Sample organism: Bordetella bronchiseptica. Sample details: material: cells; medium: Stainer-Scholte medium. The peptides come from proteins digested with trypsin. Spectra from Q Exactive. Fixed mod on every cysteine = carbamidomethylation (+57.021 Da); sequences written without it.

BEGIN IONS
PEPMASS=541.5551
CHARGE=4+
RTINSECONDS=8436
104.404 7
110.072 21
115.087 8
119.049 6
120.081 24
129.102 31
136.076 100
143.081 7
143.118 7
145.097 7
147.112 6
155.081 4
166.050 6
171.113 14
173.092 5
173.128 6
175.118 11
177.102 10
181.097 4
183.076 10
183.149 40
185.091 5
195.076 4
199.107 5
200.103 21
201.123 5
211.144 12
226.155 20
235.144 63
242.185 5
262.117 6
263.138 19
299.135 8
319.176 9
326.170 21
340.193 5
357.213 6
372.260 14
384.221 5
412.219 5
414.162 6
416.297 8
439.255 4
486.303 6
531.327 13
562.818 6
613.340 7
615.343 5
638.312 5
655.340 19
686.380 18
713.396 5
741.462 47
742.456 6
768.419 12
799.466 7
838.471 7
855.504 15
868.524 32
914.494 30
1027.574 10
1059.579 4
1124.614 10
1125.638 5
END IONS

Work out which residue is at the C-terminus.
K, lysine.

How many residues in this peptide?
20 residues long.

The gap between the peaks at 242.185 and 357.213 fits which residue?
The spacing of 115.028 matches aspartate (D), whose residue mass is 115.027.

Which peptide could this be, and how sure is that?
LKDPSNIVATPIDIAENPKK
Certainty: confident, 99%

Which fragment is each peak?
ion	m/z
y1-H2O	129.102
y1	147.112
y4-NH3^2	235.144
b2	242.185
internal PSN	299.135
internal PID	326.170
b3	357.213
y3	372.260
internal PSNI	412.219
internal DPSN	414.162
internal PIDI	439.255
y4	486.303
y10^2	562.818
y11^2	613.340
y5	615.343
b6-NH3	638.312
b6	655.340
y6	686.380
b7	768.419
y7	799.466
y8	914.494
y9	1027.574
y10	1124.614

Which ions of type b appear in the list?
b2, b3, b6 and b7.